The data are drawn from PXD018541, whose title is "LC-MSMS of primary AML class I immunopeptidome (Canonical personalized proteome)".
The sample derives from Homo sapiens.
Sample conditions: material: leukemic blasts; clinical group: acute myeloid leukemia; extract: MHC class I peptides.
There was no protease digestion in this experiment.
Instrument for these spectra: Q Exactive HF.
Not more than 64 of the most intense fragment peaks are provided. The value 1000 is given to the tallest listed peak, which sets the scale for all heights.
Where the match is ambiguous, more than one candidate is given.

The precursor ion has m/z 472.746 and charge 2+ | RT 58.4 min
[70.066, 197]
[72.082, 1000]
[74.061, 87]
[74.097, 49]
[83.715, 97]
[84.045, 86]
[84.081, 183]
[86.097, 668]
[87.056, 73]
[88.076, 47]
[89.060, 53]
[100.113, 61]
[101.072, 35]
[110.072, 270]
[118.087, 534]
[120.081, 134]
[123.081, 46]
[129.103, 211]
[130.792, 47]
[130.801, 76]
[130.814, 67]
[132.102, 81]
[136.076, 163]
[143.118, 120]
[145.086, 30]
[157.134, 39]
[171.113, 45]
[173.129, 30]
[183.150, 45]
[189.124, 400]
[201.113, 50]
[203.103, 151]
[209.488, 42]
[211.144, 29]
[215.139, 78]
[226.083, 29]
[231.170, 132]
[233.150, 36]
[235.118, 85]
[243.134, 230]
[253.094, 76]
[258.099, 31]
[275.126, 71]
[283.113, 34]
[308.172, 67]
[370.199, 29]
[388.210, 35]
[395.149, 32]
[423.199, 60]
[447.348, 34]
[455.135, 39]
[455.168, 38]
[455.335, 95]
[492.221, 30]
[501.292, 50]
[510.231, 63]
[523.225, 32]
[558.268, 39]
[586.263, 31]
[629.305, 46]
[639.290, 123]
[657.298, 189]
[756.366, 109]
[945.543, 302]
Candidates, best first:
1. AVHDSFVAV - 99%
PTMs: none
Intensity explained: 44%
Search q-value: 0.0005
From protein: Telomere-associated protein RIF1 (RIF1, Q5UIP0)
Stretches of unproven order: A1-V2
Peak labels:
72.082  immonium V
110.072  immonium H
118.087  y1
120.081  immonium F
143.118  a2
171.113  b2
189.124  y2
253.094  internal-HD
308.172  b3
423.199  b4
492.221  b5-18
510.231  b5
629.305  a6
639.290  b6-18
657.298  b6
756.366  b7